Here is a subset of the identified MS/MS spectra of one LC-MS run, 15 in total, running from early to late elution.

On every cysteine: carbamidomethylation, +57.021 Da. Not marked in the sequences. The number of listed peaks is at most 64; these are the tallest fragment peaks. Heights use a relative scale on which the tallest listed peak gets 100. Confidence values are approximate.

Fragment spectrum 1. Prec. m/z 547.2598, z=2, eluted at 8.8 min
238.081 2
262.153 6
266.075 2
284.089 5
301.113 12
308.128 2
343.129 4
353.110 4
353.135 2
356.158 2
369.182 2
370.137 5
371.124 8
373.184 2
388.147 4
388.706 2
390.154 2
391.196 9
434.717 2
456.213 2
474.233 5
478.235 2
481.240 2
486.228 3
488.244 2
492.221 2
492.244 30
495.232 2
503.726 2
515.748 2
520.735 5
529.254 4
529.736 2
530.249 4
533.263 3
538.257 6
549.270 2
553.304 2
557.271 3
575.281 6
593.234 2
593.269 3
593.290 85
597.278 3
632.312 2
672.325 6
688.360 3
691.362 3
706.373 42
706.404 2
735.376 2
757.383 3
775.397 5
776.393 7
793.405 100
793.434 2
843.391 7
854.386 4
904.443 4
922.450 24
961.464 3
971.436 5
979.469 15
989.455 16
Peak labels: 262.153 [y2] | 391.196 [y3] | 492.244 [y4] | 593.290 [y5] | 706.373 [y6] | 793.405 [y7] | 922.450 [y8] | 979.469 [y9] | 301.113 [b3] | 388.147 [b4] | 373.184 [y3-H2O] | 474.233 [y4-H2O] | 575.281 [y5-H2O] | 688.360 [y6-H2O] | 775.397 [y7-H2O] | 904.443 [y8-H2O] | 961.464 [y9-H2O] | 481.240 [y9-H2O 2+] | 284.089 [b3-NH3] | 370.137 [b4-H2O] | 371.124 [b4-NH3] | 538.257 [prec-H2O 2+]
Potential peptides:
1. NGESLTTESR (almost certain)
PTMs: none | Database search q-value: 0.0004

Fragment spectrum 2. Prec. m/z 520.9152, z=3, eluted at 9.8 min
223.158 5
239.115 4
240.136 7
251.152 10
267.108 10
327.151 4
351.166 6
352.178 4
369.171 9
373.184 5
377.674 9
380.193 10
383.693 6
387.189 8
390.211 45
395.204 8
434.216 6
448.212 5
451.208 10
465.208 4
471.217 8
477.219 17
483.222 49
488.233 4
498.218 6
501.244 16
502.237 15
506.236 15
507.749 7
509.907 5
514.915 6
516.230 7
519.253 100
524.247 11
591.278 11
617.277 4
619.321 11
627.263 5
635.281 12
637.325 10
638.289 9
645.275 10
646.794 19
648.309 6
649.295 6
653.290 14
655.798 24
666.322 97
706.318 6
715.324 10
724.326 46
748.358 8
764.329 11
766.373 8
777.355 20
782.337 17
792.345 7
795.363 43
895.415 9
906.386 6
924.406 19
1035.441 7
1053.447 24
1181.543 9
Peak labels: 390.211 [y3] | 519.253 [y4] | 666.322 [y5] | 795.363 [y6] | 924.406 [y7] | 1053.447 [y8] | 1181.543 [y9] | 591.278 [y9 2+] | 655.798 [y10 2+] | 724.326 [y11 2+] | 483.222 [y11 3+] | 251.152 [b2] | 380.193 [b3] | 637.325 [b5] | 766.373 [b6] | 383.693 [b6 2+] | 895.415 [b7] | 448.212 [b7 2+] | 373.184 [y3-NH3] | 501.244 [y4-H2O] | 648.309 [y5-H2O] | 649.295 [y5-NH3] | 777.355 [y6-H2O] | 1035.441 [y8-H2O] | 646.794 [y10-H2O 2+] | 715.324 [y11-H2O 2+] | 619.321 [b5-H2O] | 748.358 [b6-H2O] | 223.158 [a2] | 514.915 [prec-H2O 3+] | 239.115 [internal HE-CO] | 267.108 [internal HE] | 387.189 [internal EKE] | 395.204 [internal HEK] | 516.230 [internal EKEE] | 524.247 [internal HEKE]
Potential peptides:
1. IHEKEEEFENTR (almost certain)
PTMs: none | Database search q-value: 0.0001

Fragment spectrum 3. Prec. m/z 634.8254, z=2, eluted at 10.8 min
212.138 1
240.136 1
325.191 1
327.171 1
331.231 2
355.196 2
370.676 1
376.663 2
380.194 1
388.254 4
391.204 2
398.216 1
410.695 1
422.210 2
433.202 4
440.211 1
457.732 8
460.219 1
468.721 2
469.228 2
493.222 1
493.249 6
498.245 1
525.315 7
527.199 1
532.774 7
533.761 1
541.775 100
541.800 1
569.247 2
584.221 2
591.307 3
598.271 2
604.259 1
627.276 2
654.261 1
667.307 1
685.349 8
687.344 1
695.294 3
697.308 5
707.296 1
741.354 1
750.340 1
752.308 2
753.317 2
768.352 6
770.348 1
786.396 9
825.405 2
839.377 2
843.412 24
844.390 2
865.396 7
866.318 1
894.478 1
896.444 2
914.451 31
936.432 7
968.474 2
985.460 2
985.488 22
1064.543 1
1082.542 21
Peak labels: 331.231 [y3] | 388.254 [y4] | 525.315 [y5] | 685.349 [y6] | 786.396 [y7] | 843.412 [y8] | 422.210 [y8 2+] | 914.451 [y9] | 457.732 [y9 2+] | 985.488 [y10] | 493.249 [y10 2+] | 1082.542 [y11] | 541.775 [y11 2+] | 591.307 [y12 2+] | 355.196 [b4] | 825.405 [y8-H2O] | 896.444 [y9-H2O] | 968.474 [y10-NH3] | 1064.543 [y11-H2O] | 532.774 [y11-H2O 2+] | 240.136 [internal PAA]
Potential peptides:
1. SVPAAGTCHGLAK (almost certain)
PTMs: only the fixed ones | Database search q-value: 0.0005

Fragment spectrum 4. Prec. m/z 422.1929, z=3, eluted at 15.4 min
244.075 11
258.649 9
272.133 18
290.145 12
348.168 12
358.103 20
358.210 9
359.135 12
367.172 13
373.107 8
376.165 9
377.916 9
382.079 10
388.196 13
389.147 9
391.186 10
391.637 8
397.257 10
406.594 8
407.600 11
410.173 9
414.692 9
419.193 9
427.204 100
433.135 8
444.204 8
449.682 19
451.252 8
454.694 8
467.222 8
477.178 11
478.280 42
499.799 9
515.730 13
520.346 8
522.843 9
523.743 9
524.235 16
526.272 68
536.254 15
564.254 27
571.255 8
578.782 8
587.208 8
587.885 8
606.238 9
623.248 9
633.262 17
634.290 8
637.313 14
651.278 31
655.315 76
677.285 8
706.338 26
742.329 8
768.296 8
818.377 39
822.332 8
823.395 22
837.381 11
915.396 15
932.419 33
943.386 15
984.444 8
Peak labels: 290.145 [y2] | 427.204 [y3] | 526.272 [y4] | 655.315 [y5] | 818.377 [y6] | 932.419 [y7] | 272.133 [y2-H2O] | 410.173 [y3-NH3] | 915.396 [y7-NH3]
Potential peptides:
1. AFNNYEVHDR (almost certain)
PTMs: none | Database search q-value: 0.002

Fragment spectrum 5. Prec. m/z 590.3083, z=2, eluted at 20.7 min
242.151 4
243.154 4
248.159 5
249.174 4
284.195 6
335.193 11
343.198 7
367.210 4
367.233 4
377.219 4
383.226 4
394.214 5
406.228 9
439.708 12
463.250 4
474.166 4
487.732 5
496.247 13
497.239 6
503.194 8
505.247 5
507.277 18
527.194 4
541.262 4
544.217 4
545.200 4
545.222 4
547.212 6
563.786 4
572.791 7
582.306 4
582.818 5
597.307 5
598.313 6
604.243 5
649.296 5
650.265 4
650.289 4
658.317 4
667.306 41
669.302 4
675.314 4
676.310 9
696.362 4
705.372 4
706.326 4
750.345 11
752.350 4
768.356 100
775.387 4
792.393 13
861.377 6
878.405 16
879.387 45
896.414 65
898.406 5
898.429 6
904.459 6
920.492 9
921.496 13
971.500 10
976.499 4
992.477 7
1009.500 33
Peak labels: 248.159 [y2] | 335.193 [y3] | 406.228 [y4] | 507.277 [y5] | 667.306 [y6] | 768.356 [y7] | 896.414 [y8] | 1009.500 [y9] | 505.247 [y9 2+] | 284.195 [b3] | 649.296 [y6-H2O] | 650.289 [y6-NH3] | 750.345 [y7-H2O] | 878.405 [y8-H2O] | 879.387 [y8-NH3] | 439.708 [y8-H2O 2+] | 992.477 [y9-NH3] | 496.247 [y9-H2O 2+] | 242.151 [internal LQ] | 343.198 [internal LQT]
Potential peptides:
1. GILQTCTASTK (almost certain)
PTMs: only the fixed ones | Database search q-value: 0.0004

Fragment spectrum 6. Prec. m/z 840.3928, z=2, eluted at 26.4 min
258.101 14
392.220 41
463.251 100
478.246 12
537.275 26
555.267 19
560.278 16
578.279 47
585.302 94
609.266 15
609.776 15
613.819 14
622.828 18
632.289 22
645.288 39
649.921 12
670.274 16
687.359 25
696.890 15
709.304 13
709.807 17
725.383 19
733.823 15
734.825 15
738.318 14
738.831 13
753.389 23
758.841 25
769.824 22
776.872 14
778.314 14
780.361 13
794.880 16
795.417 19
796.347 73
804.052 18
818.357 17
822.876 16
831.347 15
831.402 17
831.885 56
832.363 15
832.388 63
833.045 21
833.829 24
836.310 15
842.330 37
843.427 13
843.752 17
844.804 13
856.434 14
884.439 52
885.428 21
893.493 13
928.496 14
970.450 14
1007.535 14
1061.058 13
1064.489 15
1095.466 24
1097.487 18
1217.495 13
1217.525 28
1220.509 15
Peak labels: 392.220 [y4] | 463.251 [y5] | 578.279 [y6] | 796.347 [y8] | 1095.466 [y11] | 585.302 [b5] | 753.389 [b7] | 884.439 [b8] | 1217.525 [b11] | 609.266 [b11 2+] | 738.831 [b14 2+] | 560.278 [y6-H2O] | 856.434 [a8] | 831.885 [prec-NH3 2+] | 832.388 [prec-NH3 2+ iso1]
Potential peptides:
1. LGREEPAMSMDASTGK (highly likely)
PTMs: none | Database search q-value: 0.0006

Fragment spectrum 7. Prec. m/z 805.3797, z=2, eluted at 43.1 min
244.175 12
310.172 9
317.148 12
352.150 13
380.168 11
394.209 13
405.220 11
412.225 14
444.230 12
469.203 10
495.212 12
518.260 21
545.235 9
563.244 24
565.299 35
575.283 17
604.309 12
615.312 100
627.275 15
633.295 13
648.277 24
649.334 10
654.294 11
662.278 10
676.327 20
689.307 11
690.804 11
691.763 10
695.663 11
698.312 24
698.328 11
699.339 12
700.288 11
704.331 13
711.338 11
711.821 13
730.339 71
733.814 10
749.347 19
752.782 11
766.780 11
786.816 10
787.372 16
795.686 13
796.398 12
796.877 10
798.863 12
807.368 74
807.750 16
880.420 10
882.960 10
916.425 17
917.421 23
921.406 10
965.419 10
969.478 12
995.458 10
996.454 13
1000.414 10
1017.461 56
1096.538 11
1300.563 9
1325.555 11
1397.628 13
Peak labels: 518.260 [y4] | 615.312 [y5] | 730.339 [y6] | 916.425 [y7] | 1017.461 [y8] | 698.312 [y12 2+] | 880.420 [b8] | 995.458 [b9] | 654.294 [y11-NH3 2+] | 689.307 [y12-H2O 2+] | 412.225 [b5-H2O] | 575.283 [b6-H2O] | 676.327 [b7-H2O] | 796.877 [prec-NH3 2+] | 317.148 [internal TAGS] | 352.150 [internal SYT] | 469.203 [internal PNQE]
Potential peptides:
1. ITAGSYTWDPNQEK (highly likely)
PTMs: none | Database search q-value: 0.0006

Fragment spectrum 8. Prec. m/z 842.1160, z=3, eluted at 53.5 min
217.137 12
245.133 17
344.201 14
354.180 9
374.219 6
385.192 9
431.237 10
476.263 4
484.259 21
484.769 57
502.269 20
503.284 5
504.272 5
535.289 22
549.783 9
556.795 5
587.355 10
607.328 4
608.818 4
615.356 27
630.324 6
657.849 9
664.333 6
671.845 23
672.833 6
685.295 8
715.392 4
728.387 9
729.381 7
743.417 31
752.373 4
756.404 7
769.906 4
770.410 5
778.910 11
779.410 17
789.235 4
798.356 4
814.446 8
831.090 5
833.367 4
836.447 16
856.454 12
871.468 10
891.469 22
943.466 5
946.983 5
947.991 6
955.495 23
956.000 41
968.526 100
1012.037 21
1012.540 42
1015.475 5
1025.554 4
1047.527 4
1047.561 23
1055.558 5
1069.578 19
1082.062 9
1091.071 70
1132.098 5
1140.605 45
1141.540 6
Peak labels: 374.219 [y3] | 502.269 [y4] | 615.356 [y5] | 743.417 [y6] | 871.468 [y7] | 968.526 [y8] | 484.769 [y8 2+] | 1055.558 [y9] | 1140.605 [y20 2+] | 245.133 [b2] | 778.910 [b14 2+] | 891.469 [b16 2+] | 955.495 [b17 2+] | 1012.037 [b18 2+] | 476.263 [y8-NH3 2+] | 1132.098 [y20-NH3 2+] | 769.906 [b14-H2O 2+] | 946.983 [b17-NH3 2+] | 217.137 [a2] | 836.447 [prec-NH3 3+] | 354.180 [internal PQQ] | 770.410 [b14-H2O 2+ iso1] | 779.410 [b14 2+ iso1] | 956.000 [b17 2+ iso1] | 1012.540 [b18 2+ iso1]
Potential peptides:
1. MLISAIQANREELSPQQIQQAR (highly likely)
PTMs: none | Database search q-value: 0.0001

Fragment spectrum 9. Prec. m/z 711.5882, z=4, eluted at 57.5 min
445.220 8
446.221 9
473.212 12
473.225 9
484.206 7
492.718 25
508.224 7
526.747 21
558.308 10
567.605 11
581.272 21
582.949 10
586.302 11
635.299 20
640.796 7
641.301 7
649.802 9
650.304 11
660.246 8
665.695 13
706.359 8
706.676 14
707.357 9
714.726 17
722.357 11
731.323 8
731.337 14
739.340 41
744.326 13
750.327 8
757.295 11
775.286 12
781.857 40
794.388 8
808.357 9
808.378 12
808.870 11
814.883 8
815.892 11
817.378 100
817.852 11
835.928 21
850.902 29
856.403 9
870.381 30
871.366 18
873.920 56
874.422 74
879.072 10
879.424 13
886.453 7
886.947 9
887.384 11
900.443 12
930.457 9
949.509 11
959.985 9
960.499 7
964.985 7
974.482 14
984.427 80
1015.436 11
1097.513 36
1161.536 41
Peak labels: 635.299 [y5] | 750.327 [y6] | 1161.536 [y10] | 581.272 [y10 2+] | 649.802 [y11 2+] | 731.337 [y12 2+] | 781.857 [y13 2+] | 817.378 [y14 2+] | 873.920 [y15 2+] | 582.949 [y15 3+] | 930.457 [y16 2+] | 739.340 [b6] | 870.381 [b7] | 984.427 [b8] | 492.718 [b8 2+] | 1097.513 [b9] | 640.796 [y11-H2O 2+] | 808.378 [y14-H2O 2+] | 808.870 [y14-NH3 2+] | 484.206 [b8-NH3 2+] | 757.295 [internal PHFDEM] | 641.301 [y11-H2O 2+ iso1] | 650.304 [y11 2+ iso1] | 874.422 [y15 2+ iso1]
Potential peptides:
1. IPHFDEMNIIATYHPADKDYGHMK (highly likely)
PTMs: none | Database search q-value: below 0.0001

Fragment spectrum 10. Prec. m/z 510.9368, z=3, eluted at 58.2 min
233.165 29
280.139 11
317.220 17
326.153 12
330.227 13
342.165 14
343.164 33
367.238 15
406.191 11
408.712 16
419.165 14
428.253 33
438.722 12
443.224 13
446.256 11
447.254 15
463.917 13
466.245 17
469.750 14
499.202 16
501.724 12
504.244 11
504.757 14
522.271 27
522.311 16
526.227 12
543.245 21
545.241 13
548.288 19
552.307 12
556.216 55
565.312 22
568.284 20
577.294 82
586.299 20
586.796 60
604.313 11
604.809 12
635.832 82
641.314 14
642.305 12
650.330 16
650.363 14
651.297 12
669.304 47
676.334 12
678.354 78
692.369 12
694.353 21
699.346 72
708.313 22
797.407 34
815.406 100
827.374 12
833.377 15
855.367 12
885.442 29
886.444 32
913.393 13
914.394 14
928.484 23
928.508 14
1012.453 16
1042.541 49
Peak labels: 317.220 [y3] | 446.256 [y4] | 577.294 [y5] | 678.354 [y6] | 815.406 [y7] | 928.484 [y8] | 1042.541 [y9] | 586.299 [y10 2+] | 635.832 [y11 2+] | 692.369 [y12 2+] | 428.253 [y4-H2O] | 797.407 [y7-H2O] | 233.165 [a2] | 343.164 [internal VEN] | 466.245 [internal NLHT] | 499.202 [internal HTME]
Potential peptides:
1. FLVENLHTMEGLK (almost certain)
PTMs: none | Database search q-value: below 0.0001

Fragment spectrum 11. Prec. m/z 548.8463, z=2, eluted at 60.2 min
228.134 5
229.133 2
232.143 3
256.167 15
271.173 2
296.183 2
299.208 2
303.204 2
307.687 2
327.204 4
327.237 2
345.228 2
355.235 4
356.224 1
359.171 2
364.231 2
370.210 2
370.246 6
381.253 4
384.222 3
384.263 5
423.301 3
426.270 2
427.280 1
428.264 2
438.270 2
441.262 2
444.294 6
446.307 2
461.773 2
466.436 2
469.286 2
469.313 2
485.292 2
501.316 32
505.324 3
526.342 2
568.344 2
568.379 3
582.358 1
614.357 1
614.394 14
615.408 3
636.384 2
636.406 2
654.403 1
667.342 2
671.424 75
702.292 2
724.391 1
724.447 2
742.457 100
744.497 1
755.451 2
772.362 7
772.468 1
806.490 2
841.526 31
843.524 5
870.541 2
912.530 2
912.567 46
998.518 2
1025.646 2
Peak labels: 232.143 [y2] | 345.228 [y3] | 444.294 [y4] | 501.316 [y5] | 614.394 [y6] | 671.424 [y7] | 742.457 [y8] | 841.526 [y9] | 912.567 [y10] | 1025.646 [y11] | 256.167 [b3] | 355.235 [b4] | 426.270 [b5] | 654.403 [y7-NH3] | 327.237 [a4] | 228.134 [internal VAG] | 327.204 [internal GLGV]
Potential peptides:
1. ALAVAGLGVIGR (almost certain)
PTMs: none | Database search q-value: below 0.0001

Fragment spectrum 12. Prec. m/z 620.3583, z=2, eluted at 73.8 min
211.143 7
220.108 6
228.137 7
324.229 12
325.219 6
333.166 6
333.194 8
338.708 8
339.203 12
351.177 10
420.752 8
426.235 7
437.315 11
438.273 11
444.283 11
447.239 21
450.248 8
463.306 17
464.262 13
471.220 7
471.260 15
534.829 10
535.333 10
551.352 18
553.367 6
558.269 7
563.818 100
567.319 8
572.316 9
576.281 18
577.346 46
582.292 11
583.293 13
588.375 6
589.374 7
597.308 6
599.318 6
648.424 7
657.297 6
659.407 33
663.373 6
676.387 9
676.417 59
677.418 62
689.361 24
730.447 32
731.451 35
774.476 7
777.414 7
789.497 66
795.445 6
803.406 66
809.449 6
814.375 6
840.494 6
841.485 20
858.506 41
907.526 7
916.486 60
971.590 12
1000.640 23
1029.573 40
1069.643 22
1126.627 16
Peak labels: 333.194 [y2] | 447.239 [y3] | 576.281 [y4] | 689.361 [y5] | 803.406 [y6] | 916.486 [y7] | 1029.573 [y8] | 1126.627 [y9] | 563.818 [y9 2+] | 211.143 [b2] | 324.229 [b3] | 437.315 [b4] | 551.352 [b5] | 907.526 [b8] | 558.269 [y4-H2O] | 438.273 [internal PLIN] | 471.220 [internal NLEN]
Potential peptides:
1. IPLINLENWK (almost certain)
PTMs: none | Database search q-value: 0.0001
Probable second peptide in the scan: LIVHNVLPIQAATNILK (3+, m/z 619.72): 463.306 [b4] | 577.346 [b5] | 588.375 [y5] | 659.407 [y6] | 676.417 [b6] | 730.447 [y7] | 789.497 [b7] | 858.506 [y8] | 971.590 [y9]

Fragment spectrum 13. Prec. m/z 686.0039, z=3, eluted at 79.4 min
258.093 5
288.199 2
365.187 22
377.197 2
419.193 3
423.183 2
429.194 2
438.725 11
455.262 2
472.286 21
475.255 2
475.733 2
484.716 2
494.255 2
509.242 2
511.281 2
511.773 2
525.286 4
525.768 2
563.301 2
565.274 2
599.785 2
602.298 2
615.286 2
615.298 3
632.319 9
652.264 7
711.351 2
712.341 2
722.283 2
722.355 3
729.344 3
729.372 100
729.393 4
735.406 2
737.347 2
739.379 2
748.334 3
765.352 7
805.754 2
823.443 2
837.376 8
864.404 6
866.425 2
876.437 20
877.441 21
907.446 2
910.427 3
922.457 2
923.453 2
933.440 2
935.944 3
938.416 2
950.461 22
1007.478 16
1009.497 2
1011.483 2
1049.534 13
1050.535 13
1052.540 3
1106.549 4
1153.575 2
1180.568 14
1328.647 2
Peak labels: 288.199 [y2] | 472.286 [y4] | 632.319 [y5] | 729.372 [y6] | 365.187 [y6 2+] | 876.437 [y7] | 438.725 [y7 2+] | 1007.478 [y8] | 1106.549 [y9] | 935.944 [y15 2+] | 722.355 [b6] | 837.376 [b7] | 419.193 [b7 2+] | 950.461 [b8] | 475.733 [b8 2+] | 1049.534 [b9] | 1180.568 [b10] | 455.262 [y4-NH3] | 615.286 [y5-NH3] | 711.351 [y6-H2O] | 712.341 [y6-NH3] | 933.440 [b8-NH3] | 475.255 [internal FDLV] | 652.264 [internal PEYFD] | 877.441 [y7 iso1] | 1050.535 [b9 iso1]
Potential peptides:
1. GKPEYFDLVMFPCPSIR (almost certain)
PTMs: only the fixed ones | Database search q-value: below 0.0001

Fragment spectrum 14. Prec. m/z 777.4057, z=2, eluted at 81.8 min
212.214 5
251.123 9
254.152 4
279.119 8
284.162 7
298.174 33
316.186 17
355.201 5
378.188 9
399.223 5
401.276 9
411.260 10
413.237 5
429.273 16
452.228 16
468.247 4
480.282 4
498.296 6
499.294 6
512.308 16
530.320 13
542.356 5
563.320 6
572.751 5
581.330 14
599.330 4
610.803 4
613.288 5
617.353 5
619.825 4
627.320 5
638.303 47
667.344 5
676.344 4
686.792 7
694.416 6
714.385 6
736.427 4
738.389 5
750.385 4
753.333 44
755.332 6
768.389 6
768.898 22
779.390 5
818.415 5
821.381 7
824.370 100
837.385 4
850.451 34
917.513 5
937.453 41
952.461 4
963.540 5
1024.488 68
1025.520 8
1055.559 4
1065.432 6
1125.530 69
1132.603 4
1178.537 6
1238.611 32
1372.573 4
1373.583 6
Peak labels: 452.228 [y3] | 638.303 [y4] | 753.333 [y5] | 824.370 [y6] | 937.453 [y7] | 1024.488 [y8] | 1125.530 [y9] | 1238.611 [y10] | 676.344 [y11 2+] | 316.186 [b3] | 429.273 [b4] | 530.320 [b5] | 617.353 [b6] | 610.803 [y10-H2O 2+] | 667.344 [y11-H2O 2+] | 298.174 [b3-H2O] | 411.260 [b4-H2O] | 512.308 [b5-H2O] | 599.330 [b6-H2O] | 401.276 [a4] | 768.389 [prec-H2O 2+] | 768.898 [prec-NH3 2+]
Potential peptides:
1. TTLLTSLADWYNR (almost certain)
PTMs: none | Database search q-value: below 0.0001

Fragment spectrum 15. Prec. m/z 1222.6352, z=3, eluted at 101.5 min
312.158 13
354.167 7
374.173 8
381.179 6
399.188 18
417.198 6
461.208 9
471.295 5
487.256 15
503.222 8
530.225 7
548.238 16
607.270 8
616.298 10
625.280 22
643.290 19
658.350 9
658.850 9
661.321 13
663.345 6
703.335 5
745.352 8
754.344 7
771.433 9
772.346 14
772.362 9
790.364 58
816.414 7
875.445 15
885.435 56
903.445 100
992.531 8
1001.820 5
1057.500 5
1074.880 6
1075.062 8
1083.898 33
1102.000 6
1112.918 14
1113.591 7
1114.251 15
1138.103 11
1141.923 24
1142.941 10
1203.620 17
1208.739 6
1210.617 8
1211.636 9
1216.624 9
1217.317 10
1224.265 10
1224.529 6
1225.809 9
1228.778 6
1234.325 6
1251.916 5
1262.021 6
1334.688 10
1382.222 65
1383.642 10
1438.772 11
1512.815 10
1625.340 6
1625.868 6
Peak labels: 658.350 [y11 2+] | 771.433 [y13 2+] | 992.531 [y17 2+] | 1138.103 [y19 2+] | 1203.620 [y20 2+] | 1382.222 [y23 2+] | 1438.772 [y24 2+] | 1625.340 [y27 2+] | 1112.918 [y28 3+] | 1141.923 [y29 3+] | 417.198 [b4] | 643.290 [b6] | 790.364 [b7] | 903.445 [b8] | 312.158 [b3-H2O] | 399.188 [b4-H2O] | 625.280 [b6-H2O] | 772.346 [b7-H2O] | 885.435 [b8-H2O] | 875.445 [a8] | 1216.624 [prec-H2O 3+] | 374.173 [internal PEF] | 471.295 [internal LPFL] | 487.256 [internal PEFL] | 658.850 [y11 2+ iso1]
Potential peptides:
1. EISSPEFLPFLMQYQNSILIIEDAENIIKDR (highly likely)
PTMs: none | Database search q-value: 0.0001

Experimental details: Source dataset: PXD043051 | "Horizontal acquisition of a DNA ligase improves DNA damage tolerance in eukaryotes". The specimen is from Adineta vaga. Recorded for this sample: material: whole animal soluble protein extract. Protein digestion was performed with trypsin. The instrument in this experiment was timsTOF Pro.